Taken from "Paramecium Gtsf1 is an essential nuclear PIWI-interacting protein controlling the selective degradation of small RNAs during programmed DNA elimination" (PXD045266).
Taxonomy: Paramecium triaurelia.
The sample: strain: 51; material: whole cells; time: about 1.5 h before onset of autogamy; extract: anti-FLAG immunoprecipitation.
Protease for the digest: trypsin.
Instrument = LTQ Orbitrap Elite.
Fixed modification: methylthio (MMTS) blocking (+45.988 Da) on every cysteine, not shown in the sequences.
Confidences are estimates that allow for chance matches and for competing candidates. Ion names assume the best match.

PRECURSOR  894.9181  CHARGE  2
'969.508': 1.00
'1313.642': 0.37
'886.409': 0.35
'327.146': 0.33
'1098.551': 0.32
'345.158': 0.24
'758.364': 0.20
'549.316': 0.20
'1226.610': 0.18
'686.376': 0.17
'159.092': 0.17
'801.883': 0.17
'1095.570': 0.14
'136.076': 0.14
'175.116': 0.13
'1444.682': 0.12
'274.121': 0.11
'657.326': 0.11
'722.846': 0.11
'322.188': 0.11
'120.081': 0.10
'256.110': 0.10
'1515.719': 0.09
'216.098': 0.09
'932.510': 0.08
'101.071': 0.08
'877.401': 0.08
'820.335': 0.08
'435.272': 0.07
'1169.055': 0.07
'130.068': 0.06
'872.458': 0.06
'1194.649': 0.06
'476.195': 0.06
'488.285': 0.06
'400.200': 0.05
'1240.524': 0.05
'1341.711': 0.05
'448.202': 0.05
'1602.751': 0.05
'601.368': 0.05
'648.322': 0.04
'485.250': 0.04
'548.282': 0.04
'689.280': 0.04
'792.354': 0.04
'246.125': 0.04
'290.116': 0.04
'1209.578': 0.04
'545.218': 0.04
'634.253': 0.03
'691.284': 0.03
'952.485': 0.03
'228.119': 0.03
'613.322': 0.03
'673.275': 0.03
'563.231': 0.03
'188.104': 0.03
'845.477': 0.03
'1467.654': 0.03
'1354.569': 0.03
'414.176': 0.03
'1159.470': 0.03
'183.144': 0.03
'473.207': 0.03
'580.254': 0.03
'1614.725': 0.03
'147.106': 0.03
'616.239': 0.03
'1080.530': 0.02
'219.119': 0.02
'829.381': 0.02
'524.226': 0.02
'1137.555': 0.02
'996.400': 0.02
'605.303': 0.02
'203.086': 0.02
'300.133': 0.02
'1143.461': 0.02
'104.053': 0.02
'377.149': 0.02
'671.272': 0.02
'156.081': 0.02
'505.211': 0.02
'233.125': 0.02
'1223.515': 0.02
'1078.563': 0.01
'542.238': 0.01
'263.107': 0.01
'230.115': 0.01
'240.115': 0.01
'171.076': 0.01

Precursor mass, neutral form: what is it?
Neutral mass = 2 × (m/z − 1.00728) = 1787.822 Da.

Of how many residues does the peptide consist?
The peptide has 14 residues.

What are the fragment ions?
322.188 [y2 +FR]; 435.272 [y3 +I]; 549.316 [y4 +N]; 686.376 [y5 +H]; 872.458 [y6 +W]; 969.508 [y7 +P]; 1098.551 [y8 +E]; 1226.610 [y9 +Q]; 1313.642 [y10 +S]; 657.326 [y10^2]; 1444.682 [y11 +M]; 722.846 [y11^2]; 1515.719 [y12 +A]; 758.364 [y12^2]; 1602.751 [y13 +S]; 801.883 [y13^2]; 274.121 [b2 +WS]; 345.158 [b3 +A]; 476.195 [b4 +M]; 563.231 [b5 +S]; 691.284 [b6 +Q]; 820.335 [b7 +E]; 1240.524 [b10 +PWH]; 1354.569 [b11 +N]; 1467.654 [b12 +I]; 1614.725 [b13 +F]; 952.485 [y7-NH3]; 1080.530 [y8-H2O]; 1209.578 [y9-NH3]; 648.322 [y10-H2O^2]; 256.110 [b2-H2O]; 327.146 [b3-H2O]; 545.218 [b5-H2O]; 673.275 [b6-H2O]; 246.125 [a2]; 448.202 [a4]; 886.409 [p-NH3^2]; 188.104 [internal-SQ-CO]; 203.086 [internal-AM]; 216.098 [internal-SQ]; 290.116 [internal-SAM]; 377.149 [internal-SAMS]; 101.071 [Q immonium]; 104.053 [M immonium]; 120.081 [F immonium]; 159.092 [W immonium]

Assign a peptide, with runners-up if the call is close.
WSAMSQEPWHNIFR, probability 0.99

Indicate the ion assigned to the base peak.
mz=969.508; ion=y7; description=the last 7 residues (PWHNIFR), charge 1+

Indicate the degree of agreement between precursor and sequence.
Theory gives m/z 894.9174; the error is then +0.8 ppm.

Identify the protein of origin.
Uncharacterized protein (POCTA_138.1.T0090058, A0A8S1SCR8, Paramecium octaurelia), residues 2249 to 2262.

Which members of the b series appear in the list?
b2, b3, b4, b5, b6, b7, b10, b11, b12 and b13.